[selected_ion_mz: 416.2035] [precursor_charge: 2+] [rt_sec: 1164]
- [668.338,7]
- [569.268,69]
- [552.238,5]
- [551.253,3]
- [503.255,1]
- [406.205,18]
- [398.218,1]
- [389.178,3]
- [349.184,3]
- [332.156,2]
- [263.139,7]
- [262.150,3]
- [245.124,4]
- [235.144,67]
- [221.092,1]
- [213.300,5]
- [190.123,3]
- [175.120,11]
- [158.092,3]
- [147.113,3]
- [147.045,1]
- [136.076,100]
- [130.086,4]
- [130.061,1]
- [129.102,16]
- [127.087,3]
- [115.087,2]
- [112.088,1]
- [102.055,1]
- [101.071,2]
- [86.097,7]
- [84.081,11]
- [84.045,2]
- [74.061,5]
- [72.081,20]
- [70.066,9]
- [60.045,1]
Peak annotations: y1 (175.12); y2 (262.15); y3 (349.18); y4 (406.21); y5 (569.27); y6 (668.34); b2 (263.14); y1-NH3 (158.09); y3-NH3 (332.16); y4-NH3 (389.18); y5-H2O (551.25); a2 (235.14); int(YG) (221.09); immonium S (60.05); immonium V (72.08); immonium R-NH3 (112.09); immonium Y (136.08)
Candidate: YVYGSSR
Match probability: 0.99
Modifications: none
Precursor mass error: +0.2 ppm
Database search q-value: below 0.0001
From protein: C1q domain-containing protein (DPMN_013942, A0A9D4S304)
Position in protein: 206-212
Residues whose order the peaks leave open: none

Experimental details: organism=Dreissena polymorpha. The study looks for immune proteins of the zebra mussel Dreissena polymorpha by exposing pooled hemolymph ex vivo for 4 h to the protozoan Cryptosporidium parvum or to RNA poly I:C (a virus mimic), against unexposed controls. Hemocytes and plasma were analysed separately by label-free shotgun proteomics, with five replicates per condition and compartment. Digested with trypsin. The measurements were made on Q Exactive HF.